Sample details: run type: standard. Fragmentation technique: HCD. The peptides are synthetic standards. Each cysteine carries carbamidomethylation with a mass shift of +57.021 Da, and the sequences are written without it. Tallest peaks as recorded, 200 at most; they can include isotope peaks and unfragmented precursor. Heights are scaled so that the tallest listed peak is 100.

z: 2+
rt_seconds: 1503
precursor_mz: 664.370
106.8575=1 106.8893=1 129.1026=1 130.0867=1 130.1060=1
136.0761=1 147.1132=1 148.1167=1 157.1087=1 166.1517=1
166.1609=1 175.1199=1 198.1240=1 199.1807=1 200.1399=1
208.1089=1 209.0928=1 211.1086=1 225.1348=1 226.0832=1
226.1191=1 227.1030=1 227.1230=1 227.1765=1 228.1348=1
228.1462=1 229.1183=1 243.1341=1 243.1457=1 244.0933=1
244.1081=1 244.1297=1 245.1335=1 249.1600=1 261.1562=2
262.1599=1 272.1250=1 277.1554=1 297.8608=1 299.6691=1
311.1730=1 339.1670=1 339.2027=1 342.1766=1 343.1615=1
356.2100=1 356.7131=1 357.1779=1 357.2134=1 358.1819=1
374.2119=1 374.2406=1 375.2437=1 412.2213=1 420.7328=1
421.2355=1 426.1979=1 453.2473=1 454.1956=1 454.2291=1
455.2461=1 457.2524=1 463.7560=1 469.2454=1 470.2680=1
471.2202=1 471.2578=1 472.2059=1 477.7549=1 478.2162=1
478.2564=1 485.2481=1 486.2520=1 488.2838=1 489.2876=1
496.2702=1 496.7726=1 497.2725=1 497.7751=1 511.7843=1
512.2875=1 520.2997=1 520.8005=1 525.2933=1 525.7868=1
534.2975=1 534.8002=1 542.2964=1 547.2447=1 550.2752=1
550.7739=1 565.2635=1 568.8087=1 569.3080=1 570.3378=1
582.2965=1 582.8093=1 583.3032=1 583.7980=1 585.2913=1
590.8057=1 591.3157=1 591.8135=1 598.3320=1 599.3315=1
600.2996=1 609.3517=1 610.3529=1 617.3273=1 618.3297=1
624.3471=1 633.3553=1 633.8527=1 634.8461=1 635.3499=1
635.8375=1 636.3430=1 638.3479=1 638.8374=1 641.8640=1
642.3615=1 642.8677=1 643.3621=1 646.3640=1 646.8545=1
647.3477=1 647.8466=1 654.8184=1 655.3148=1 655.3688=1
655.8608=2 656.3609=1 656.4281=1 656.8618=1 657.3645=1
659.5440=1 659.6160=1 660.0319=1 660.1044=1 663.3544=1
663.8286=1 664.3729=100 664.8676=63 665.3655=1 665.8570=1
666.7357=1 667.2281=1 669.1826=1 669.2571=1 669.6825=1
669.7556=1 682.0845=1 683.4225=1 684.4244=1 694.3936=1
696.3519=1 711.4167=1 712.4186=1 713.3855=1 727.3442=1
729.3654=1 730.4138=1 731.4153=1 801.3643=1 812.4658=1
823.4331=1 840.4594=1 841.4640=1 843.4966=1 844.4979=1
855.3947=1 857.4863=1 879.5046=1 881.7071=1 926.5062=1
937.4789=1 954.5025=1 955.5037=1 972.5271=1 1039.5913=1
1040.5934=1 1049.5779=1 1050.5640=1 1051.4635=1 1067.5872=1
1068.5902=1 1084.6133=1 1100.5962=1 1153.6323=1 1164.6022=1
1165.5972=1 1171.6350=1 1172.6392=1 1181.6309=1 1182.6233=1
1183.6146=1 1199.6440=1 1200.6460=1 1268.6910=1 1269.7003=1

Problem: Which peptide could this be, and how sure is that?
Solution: RAQELIENINK (prob. 0.99)

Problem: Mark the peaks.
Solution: y1-H2O = 129.1026, y1-NH3 = 130.0867, y1-H2O M+1 = 130.1060, y1 = 147.1132, y1 M+1 = 148.1167, internal-LI-CO = 199.1807, internal-NI-CO = 200.1399, internal-EN-H2O = 226.0832, internal-LI = 227.1765, internal-NI = 228.1348, b2 = 228.1462, internal-EL = 243.1341, y2-H2O = 243.1457, internal-EN = 244.0933, y2-NH3 = 244.1297, y2-NH3 M+1 = 245.1335, y2 = 261.1562, y2 M+1 = 262.1599, b5++ = 299.6691, internal-IEN-H2O = 339.1670, internal-NIN = 342.1766, internal-IEN = 357.1779, internal-IEN M+1 = 358.1819, y3 = 374.2406, y3 M+1 = 375.2437, b7-NH3++ = 412.2213, b7++ = 420.7328, b7++ M+1 = 421.2355, a4 = 457.2524, b8-NH3++ = 469.2454, internal-ENIN = 471.2202, y4-NH3 = 471.2578, b8++ = 477.7549, b8++ M+1 = 478.2564, b4 = 485.2481, b4 M+1 = 486.2520, y4 = 488.2838, y4 M+1 = 489.2876, b9-H2O++ = 525.2933, b9-NH3++ = 525.7868, b9++ = 534.2975, b9++ M+1 = 534.8002, a5 = 570.3378, b10-NH3++ = 582.8093, b10++ = 591.3157, b10++ M+1 = 591.8135, b5 = 598.3320, b5 M+1 = 599.3315, y5-NH3 = 600.2996, y5 = 617.3273, y5 M+1 = 618.3297, p-H2O++ = 655.3688, p-NH3++ = 655.8608, p-NH3++ M+1 = 656.3609, p-NH3++ M+2 = 656.8618, p-NH3++ M+3 = 657.3645, p++ = 664.3729, a6 = 683.4225, a6 M+1 = 684.4244, b6-NH3 = 694.3936, b6 = 711.4167, b6 M+1 = 712.4186, y6-NH3 = 713.3855, y6 = 730.4138, y6 M+1 = 731.4153, a7 = 812.4658, b7-NH3 = 823.4331, b7 = 840.4594, b7 M+1 = 841.4640, y7 = 843.4966, y7 M+1 = 844.4979, a8 = 926.5062, b8-NH3 = 937.4789, b8 = 954.5025, b8 M+1 = 955.5037, a9 = 1039.5913, a9 M+1 = 1040.5934, b9-H2O = 1049.5779, b9-NH3 = 1050.5640, b9 = 1067.5872, b9 M+1 = 1068.5902, y9 = 1100.5962, y10-H2O = 1153.6323, b10-NH3 = 1164.6022, b10-NH3 M+1 = 1165.5972, y10 = 1171.6350, y10 M+1 = 1172.6392, b10 = 1181.6309